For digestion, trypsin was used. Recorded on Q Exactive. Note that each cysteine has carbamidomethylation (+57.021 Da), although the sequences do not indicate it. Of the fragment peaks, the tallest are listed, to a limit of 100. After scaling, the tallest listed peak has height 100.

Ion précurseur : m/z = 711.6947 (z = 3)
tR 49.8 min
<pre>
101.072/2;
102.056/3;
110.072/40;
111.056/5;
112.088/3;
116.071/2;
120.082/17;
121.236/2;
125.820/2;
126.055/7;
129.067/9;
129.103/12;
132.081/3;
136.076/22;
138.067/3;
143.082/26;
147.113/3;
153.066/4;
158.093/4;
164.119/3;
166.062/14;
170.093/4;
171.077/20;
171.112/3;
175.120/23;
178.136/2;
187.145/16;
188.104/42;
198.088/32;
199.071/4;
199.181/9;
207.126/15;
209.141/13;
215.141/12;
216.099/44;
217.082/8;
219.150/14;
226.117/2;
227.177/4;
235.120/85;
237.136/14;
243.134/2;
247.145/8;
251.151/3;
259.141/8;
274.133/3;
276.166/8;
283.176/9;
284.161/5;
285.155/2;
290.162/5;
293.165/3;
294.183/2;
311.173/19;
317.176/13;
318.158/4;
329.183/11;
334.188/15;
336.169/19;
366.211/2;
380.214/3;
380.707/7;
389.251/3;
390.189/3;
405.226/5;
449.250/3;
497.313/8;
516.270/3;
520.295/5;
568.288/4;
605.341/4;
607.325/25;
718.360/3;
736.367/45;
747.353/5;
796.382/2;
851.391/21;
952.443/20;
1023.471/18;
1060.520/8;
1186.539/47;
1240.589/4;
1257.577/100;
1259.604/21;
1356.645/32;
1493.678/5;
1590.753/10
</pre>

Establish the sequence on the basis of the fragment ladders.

Neutral mass 2132.062 Da (precursor m/z 711.6947, 3+).

Take water plus a proton (19.018) as the start and read the y series from the C-terminus:
y1 175.120: +156.102 = R
y2 276.166: +101.046 = T
y3 389.251: +113.085 = L/I
y4 520.295: +131.044 = M
y5 607.325: +87.030 = S
y6 736.367: +129.042 = E
y7 851.391: +115.024 = D
y8 952.443: +101.052 = T
y9 1023.471: +71.028 = A
y10 1186.539: +163.068 = Y
y11 1257.577: +71.038 = A
y12 1356.645: +99.068 = V
y14 1590.753: +234.108 = a gap, perhaps A + Y, or F + S, or H + P
How far from the last y ion to MH+? 542.32 = residues left unassigned

Take a proton (1.007) as the start and read the b series from the N-terminus:
b2 216.099: +215.092 = a gap, perhaps N + T, or Q + S
b3 329.183: +113.084 = L/I

b 329.183 plus y 1590.753 differs from the neutral mass plus two protons by 214.14 = a gap, perhaps L/I + T

Partial sequence: [215.092]L[214.14][234.108]VAYATDESMLTR. Any L could be I.

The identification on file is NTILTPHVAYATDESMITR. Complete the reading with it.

The gap of 215.092 is NT, calculated 215.091.
The gap of 214.14 is LT, calculated 214.132.
The gap of 234.108 is PH, calculated 234.112.
The peptide's calculated mass is 2132.057 Da.

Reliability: 0.99
Peak annotations: 175.120 [y1] | 276.166 [y2] | 389.251 [y3] | 520.295 [y4] | 607.325 [y5] | 736.367 [y6] | 851.391 [y7] | 952.443 [y8] | 1023.471 [y9] | 1186.539 [y10] | 1257.577 [y11] | 1356.645 [y12] | 747.353 [y13++] | 1590.753 [y14] | 216.099 [b2] | 329.183 [b3] | 158.093 [y1-NH3] | 259.141 [y2-NH3] | 718.360 [y6-H2O] | 198.088 [b2-H2O] | 199.071 [b2-NH3] | 311.173 [b3-H2O] | 380.214 [b7-H2O++] | 380.707 [b7-NH3++] | 188.104 [a2] | 171.112 [internal VA] | 187.145 [internal TI-CO] | 199.181 [internal IL-CO] | 207.126 [internal PH-CO] | 209.141 [internal HV-CO] | 215.141 [internal TI] | 217.082 [internal TD] | 227.177 [internal IL] | 235.120 [internal PH] | 237.136 [internal HV] | 318.158 [internal TPH-H2O] | 334.188 [internal PHV] | 336.169 [internal TPH] | 405.226 [internal PHVA] | 449.250 [internal LTPH] | 568.288 [internal PHVAY] | 102.056 [imm E] | 110.072 [imm H] | 112.088 [imm R-NH3] | 136.076 [imm Y]